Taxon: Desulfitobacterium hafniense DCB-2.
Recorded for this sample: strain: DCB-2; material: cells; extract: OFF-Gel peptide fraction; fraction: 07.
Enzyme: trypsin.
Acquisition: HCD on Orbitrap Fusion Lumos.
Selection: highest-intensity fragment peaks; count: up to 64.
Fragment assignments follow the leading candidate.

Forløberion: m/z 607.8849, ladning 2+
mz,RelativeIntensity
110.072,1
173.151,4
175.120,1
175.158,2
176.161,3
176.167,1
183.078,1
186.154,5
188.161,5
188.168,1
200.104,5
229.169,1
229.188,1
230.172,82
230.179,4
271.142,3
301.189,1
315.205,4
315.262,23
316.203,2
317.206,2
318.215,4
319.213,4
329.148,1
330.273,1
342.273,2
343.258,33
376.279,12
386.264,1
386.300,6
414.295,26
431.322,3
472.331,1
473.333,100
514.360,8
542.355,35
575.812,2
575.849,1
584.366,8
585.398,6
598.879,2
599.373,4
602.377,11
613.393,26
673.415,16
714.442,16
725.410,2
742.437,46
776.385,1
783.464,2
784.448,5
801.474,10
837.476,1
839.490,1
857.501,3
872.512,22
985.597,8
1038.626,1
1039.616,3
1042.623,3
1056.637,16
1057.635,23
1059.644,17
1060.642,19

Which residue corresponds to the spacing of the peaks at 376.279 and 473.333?
Observed difference: 97.054. Matching residue: proline (P). Residue mass: 97.053.

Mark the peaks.
200.10 [AQ internal], 230.17 [whole tag], 271.14 [AQA internal], 315.26 [a1], 329.15 [QAE internal], 343.26 [b1], 376.28 [y1], 386.30 [a2], 414.30 [b2], 473.33 [y2], 514.36 [a3], 542.36 [b3], 584.37 [y3-H2O], 585.40 [a4], 598.88 [p-H2O²⁺], 599.37 [p-NH3²⁺], 602.38 [y3], 613.39 [b4], 673.42 [y4], 714.44 [a5], 725.41 [b5-NH3], 742.44 [b5], 783.46 [y5-H2O], 784.45 [y5-NH3], 801.47 [y5], 839.49 [b6], 872.51 [y6]

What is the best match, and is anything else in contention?
(tmt)-LAQAEPK(tmt), high

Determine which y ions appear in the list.
y1, y2, y3, y4, y5 and y6.

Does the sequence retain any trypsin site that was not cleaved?
No, none.

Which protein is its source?
Pyruvate:ferredoxin oxidoreductase (Dhaf_0054, B8FY18), residues 380 to 386.